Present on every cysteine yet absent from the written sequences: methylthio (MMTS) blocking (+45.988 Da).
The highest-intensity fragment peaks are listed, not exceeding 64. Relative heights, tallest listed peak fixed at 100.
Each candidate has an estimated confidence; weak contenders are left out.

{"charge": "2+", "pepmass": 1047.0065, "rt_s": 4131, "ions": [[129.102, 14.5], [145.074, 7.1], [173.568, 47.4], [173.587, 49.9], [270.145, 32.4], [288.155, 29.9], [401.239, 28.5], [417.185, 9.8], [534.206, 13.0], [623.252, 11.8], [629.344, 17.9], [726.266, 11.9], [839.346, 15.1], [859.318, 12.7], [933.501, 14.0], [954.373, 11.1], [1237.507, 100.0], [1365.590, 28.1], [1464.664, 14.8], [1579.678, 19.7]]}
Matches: {"SSILLDVKPWDDETDMTK": 0.90}
Modifications: none; Monoisotopic mass: 2092.0034 Da; Mass error: -2.4 ppm; Explained intensity: 64%; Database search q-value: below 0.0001; Observed mass: 2091.998 Da
Peak annotations: 129.102 y1-H2O, 270.145 b3-H2O, 288.155 b3, 401.239 b4, 629.344 b6, 839.346 y7, 954.373 y8, 1237.507 y10, 1365.590 y11, 1464.664 y12, 1579.678 y13

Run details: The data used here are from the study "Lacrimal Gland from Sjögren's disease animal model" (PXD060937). Origin (species): Mus musculus. The study compares the lacrimal gland proteome of a mouse model of Sjögren's disease and aqueous-deficient dry eye with wild-type control mice. Lacrimal glands from 38-week-old male NOD-derived NOR/LtJ mice and age- and sex-matched BALB/c controls were analysed by label-free quantitative proteomics. Enzymatic digestion was performed using trypsin. Instrument: Orbitrap Fusion ETD, HCD.